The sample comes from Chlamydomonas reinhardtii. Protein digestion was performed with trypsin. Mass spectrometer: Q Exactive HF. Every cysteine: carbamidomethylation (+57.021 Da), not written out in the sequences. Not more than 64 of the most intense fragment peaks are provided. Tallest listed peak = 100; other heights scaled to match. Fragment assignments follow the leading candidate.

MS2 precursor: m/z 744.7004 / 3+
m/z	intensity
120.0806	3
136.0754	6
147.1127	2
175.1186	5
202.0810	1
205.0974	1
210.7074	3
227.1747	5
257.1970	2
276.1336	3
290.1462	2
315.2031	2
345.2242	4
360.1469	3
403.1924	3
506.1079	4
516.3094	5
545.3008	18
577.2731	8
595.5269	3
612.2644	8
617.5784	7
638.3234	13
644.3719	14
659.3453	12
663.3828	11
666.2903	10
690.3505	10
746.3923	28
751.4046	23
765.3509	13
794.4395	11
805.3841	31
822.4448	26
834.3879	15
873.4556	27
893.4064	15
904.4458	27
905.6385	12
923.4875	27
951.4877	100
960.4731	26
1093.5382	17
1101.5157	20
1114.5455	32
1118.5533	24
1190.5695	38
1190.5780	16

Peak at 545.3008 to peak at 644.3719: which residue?
gap=99.0711; residue=valine (V); residue mass=99.0684

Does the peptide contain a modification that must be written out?
Yes, cyclisation to pyroglutamate on the N-terminus.

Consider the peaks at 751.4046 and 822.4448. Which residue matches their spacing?
The gap comes to 71.0402. The residue that fits is alanine (A), residue mass 71.0371.

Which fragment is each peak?
* 175.1186 = y_1
* 345.2242 = y_3
* 545.3008 = y_5
* 644.3719 = y_6
* 960.4731 = y_9
* 638.3234 = b_6
* 751.4046 = b_7
* 822.4448 = b_8
* 951.4877 = b_9
* 1114.5455 = b_10
* 1101.5157 = y_11-NH3
* 923.4875 = a_9
* 202.0810 = SN internal
* 136.0754 = imm(Y)

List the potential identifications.
[Gln->pyro-Glu]-QAIRDAIAEYGTSNDVAEVAR
Estimated confidence: secure